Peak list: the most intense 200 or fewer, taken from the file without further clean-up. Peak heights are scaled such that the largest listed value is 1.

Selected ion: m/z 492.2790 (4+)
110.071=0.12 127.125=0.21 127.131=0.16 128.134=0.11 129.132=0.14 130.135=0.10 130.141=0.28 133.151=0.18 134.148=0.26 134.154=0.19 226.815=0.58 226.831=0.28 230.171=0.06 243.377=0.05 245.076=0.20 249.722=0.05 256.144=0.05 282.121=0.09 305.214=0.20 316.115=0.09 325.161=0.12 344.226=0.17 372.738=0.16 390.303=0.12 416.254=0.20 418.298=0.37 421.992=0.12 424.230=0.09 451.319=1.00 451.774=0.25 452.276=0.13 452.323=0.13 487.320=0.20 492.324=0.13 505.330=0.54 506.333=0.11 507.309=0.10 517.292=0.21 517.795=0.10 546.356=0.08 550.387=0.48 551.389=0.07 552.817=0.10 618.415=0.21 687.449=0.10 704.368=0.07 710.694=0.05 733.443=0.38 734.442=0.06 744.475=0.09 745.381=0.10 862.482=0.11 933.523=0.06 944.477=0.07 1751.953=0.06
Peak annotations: 110.071: imm. H, 127.125: reporter ion, 127.131: reporter ion, 128.134: reporter ion, 129.132: reporter ion, 130.135: reporter ion, 130.141: reporter ion, 133.151: reporter ion, 134.148: reporter ion, 134.154: reporter ion, 245.076: internal-DE, 282.121: internal-SGH, 305.214: cleaved tag, 316.115: internal-DEA, 344.226: y3²⁺, 372.738: y4²⁺, 390.303: a1, 416.254: y5²⁺, 418.298: b1, 451.319: y1, 451.774: y6²⁺, 452.276: y6²⁺ 13C, 452.323: y1 13C, 487.320: b2-H2O, 505.330: b2, 506.333: b2 13C, 517.292: y7²⁺, 517.795: y7²⁺ 13C, 550.387: y2, 551.389: y2 13C, 552.817: y8²⁺, 618.415: b3, 687.449: y3, 733.443: b4, 734.442: b4 13C, 744.475: y4, 862.482: b5, 933.523: b6
Call: [TMTpro]-ISLDEAMASGHVK[TMTpro]
Estimated confidence: secure, 99%
PTMs: a TMTpro tag on the N-terminus and a TMTpro tag on K13
Molecular formula: C73[13C]14H146N18[15N]4O26S
Precursor mass error: +0.9 ppm
Matched intensity: 79%
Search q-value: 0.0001
Residues the ladder does not order: none

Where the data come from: Digestion protease: trypsin. Instrument of acquisition: Orbitrap Fusion Lumos.